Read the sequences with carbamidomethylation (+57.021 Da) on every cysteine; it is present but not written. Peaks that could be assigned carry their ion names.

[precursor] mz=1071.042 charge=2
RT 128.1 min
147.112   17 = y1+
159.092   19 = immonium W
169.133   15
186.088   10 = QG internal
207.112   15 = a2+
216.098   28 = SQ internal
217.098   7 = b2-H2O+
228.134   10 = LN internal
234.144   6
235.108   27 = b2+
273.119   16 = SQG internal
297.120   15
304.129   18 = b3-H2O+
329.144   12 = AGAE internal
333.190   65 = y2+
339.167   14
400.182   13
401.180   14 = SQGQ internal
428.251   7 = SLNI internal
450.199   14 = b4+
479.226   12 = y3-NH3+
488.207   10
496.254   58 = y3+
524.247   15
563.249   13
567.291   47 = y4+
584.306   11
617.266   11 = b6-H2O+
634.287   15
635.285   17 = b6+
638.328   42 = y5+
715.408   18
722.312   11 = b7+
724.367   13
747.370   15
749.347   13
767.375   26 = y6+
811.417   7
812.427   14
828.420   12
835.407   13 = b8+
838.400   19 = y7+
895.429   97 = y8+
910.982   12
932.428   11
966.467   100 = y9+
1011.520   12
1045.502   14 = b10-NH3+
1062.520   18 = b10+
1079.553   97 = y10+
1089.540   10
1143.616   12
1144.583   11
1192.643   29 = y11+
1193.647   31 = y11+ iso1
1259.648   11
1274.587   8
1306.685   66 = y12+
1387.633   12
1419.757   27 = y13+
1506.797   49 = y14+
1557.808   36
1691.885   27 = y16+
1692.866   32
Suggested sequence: FSSQGQSLNILAGAEAAYWK (confidence 99%)
Matched intensity: 74%
Backbone bonds with an ion: 16 of 19
Precursor neutral mass: 2140.069 Da

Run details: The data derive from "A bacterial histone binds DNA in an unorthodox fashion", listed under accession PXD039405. Digestion was done with trypsin. Fragmentation by HCD.